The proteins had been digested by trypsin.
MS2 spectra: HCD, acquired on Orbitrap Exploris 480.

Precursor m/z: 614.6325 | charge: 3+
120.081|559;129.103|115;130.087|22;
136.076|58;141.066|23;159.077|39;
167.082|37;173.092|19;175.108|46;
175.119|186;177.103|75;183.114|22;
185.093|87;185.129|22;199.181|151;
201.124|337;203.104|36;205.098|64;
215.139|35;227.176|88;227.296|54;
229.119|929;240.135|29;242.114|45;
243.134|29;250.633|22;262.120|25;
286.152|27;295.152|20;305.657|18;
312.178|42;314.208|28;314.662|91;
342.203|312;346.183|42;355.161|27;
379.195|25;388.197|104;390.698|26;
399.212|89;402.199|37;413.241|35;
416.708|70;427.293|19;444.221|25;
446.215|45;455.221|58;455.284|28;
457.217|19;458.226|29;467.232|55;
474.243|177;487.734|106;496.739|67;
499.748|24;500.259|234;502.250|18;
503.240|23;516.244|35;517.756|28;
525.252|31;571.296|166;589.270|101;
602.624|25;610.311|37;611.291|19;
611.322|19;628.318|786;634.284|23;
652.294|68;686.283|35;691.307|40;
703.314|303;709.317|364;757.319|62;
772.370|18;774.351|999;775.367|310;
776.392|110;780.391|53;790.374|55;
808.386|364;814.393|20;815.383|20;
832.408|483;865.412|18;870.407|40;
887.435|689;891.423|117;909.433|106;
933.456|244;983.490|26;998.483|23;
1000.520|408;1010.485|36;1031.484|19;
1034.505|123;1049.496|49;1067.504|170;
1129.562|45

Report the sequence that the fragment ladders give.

Precursor m/z 614.6325, charge 3+, neutral mass 1840.876 Da.

From a start of water plus a proton (19.018), the y ions read from the C-terminal end:
y1 175.119: +156.101 = R
y2 312.178: +137.059 = H
y3 399.212: +87.034 = S
y4 500.259: +101.047 = T
y5 571.296: +71.037 = A
y6 628.318: +57.022 = G
y8 832.408: +204.090 = a gap that could be F + G
y9 933.456: +101.048 = T
y10 1034.505: +101.049 = T
From the last y ion to the whole peptide (MH+): 807.38 = residues not identified by this step

The b series is read from the N-terminus and starts from a proton (1.007):
b ion 402.199: +401.192 = residues not identified by this step
b ion 652.294: +250.095 = a gap that could be S + Y
b ion 709.317: +57.023 = G
b ion 808.386: +99.069 = V
b ion 909.433: +101.047 = T
b ion 1010.485: +101.052 = T
b ion 1067.504: +57.019 = G

Joining the ladders at b 1067.504 and y 628.318: 147.07 = F

What the steps support is [401.192][250.095]GVTTGFGATSHR; they leave the rest open.

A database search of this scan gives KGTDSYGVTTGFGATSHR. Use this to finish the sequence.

Gap 401.192 -> KGTD (401.191)
Gap 250.095 -> SY (250.095)
Total: 1840.870 Da calculated, 1840.876 Da from the precursor.

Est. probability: 99%
Fragment annotation:
120.081: F immonium
136.076: Y immonium
141.066: internal-GT-H2O
159.077: internal-GT
173.092: internal-AT
175.108: internal-TT-CO
175.119: y1
177.103: internal-GF-CO
183.114: internal-VT-H2O
185.093: internal-TT-H2O
201.124: internal-VT
203.104: internal-TT
205.098: internal-GF
250.633: y4²⁺
262.120: internal-GFG
286.152: y5²⁺
295.152: y2-NH3
305.657: y6-H2O²⁺
312.178: y2
314.662: y6²⁺
355.161: b7²⁺
379.195: y7-H2O²⁺
388.197: y7²⁺
399.212: y3
402.199: b4
416.708: y8²⁺
446.215: b9-H2O²⁺
455.221: b9²⁺
458.226: y9-H2O²⁺
467.232: y9²⁺
496.739: b10-H2O²⁺
500.259: y4
517.756: y10²⁺
525.252: b11-H2O²⁺
571.296: y5
610.311: y6-H2O
611.291: y6-NH3
628.318: y6
634.284: b6-H2O
652.294: b6
691.307: b7-H2O
709.317: b7
780.391: a8
790.374: b8-H2O
808.386: b8
814.393: y8-H2O
815.383: y8-NH3
832.408: y8
891.423: b9-H2O
909.433: b9
933.456: y9
1010.485: b10
1034.505: y10
1049.496: b11-H2O
1067.504: b11